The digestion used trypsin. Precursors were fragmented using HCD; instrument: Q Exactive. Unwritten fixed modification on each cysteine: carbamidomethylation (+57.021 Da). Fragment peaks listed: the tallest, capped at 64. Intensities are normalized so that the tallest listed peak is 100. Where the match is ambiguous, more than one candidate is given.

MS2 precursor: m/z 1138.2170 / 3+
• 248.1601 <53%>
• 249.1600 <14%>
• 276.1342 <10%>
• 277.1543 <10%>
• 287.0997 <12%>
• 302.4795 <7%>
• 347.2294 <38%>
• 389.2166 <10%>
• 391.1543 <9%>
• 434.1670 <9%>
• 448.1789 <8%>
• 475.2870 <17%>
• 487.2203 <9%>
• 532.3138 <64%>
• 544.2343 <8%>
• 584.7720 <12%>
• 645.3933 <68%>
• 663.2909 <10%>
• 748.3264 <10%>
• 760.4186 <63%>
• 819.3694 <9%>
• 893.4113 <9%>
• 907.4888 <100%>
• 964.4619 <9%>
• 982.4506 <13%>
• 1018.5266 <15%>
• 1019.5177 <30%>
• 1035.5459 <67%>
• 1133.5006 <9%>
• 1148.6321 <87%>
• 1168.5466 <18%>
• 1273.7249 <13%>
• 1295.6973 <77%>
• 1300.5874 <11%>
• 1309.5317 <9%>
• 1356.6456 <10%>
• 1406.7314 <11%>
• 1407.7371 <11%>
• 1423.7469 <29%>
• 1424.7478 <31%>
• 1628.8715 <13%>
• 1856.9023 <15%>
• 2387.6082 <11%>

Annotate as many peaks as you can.
248.1601,y2 +TK
347.2294,y3 +V
475.2870,y4 +Q
532.3138,y5 +G
645.3933,y6 +L
760.4186,y7 +D
907.4888,y8 +F
1035.5459,y9 +Q
1148.6321,y10 +L
1295.6973,y11 +F
1423.7469,y12 +Q
1856.9023,y16
277.1543,b2 +LY
1168.5466,b11
1018.5266,y9-NH3
1406.7314,y12-NH3
893.4113,b9-H2O
249.1600,a2
276.1342,FQ internal
287.0997,NDG internal
389.2166,QFL internal
434.1670,NDGF internal
448.1789,DGFQ internal
1407.7371,y12-NH3 13C
1424.7478,y12 13C

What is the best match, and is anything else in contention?
LYTQAGGYGAWMASVNDGFQFLQFDLGQVTK
Confidence: confident, 99%

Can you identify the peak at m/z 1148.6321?
m/z 1148.6321 is identified as y10, representing the last 10 residues (LQFDLGQVTK), charge 1+.

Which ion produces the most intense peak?
m/z 907.4888: y8, the last 8 residues (FDLGQVTK), charge 1+.